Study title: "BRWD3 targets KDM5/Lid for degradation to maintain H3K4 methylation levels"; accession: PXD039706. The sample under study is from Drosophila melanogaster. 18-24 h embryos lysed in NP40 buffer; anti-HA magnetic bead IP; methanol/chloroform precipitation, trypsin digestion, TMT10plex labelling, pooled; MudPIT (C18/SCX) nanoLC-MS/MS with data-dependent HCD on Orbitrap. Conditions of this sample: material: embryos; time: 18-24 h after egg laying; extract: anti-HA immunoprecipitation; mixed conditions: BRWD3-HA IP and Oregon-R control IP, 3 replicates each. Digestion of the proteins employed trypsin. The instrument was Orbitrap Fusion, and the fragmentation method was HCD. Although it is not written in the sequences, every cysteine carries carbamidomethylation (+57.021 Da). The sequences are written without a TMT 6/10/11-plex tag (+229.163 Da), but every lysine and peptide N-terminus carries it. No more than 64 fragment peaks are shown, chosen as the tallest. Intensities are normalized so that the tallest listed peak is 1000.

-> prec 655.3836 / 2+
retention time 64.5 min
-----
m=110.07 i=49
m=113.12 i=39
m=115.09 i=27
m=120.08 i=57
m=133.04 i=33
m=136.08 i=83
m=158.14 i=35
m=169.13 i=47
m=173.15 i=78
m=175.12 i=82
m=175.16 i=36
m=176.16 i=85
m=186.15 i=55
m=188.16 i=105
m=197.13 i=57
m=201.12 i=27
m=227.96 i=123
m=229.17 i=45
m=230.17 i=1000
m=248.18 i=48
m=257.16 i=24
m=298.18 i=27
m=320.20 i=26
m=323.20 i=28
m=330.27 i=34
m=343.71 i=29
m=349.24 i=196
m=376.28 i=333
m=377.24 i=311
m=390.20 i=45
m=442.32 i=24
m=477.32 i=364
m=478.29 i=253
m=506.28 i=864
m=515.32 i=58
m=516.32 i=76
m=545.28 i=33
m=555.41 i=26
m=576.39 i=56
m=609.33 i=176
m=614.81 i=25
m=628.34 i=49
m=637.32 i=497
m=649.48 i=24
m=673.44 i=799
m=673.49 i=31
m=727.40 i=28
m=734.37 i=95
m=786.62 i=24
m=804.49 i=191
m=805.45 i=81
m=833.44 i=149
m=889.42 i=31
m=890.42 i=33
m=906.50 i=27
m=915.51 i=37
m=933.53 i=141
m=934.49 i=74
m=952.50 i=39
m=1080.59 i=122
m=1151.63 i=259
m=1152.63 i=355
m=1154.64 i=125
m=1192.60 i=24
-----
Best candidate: FEMPVTK
Confidence in the match: high
Formula: C55[13C]8H102N10[15N]2O15S
Matched intensity: 70%
Protein match: Nuclear pore complex protein Nup98-Nup96 (Nup98-96, Q9VCH5)
Stretches of unproven order: none
Fragment matches: {"376.28": "y1 +K", "477.32": "y2 +T", "576.39": "y3 +V", "673.44": "y4 +P", "804.49": "y5 +M", "933.53": "y6 +E", "377.24": "b1 +F", "506.28": "b2 +E", "637.32": "b3 +M", "734.37": "b4 +P", "833.44": "b5 +V", "934.49": "b6 +T", "915.51": "y6-H2O", "349.24": "a1", "478.29": "a2", "609.33": "a3", "805.45": "a5", "169.13": "internal PV-CO", "197.13": "internal PV", "201.12": "internal VT", "298.18": "internal PVT", "120.08": "F immonium", "230.17": "cleaved tag"}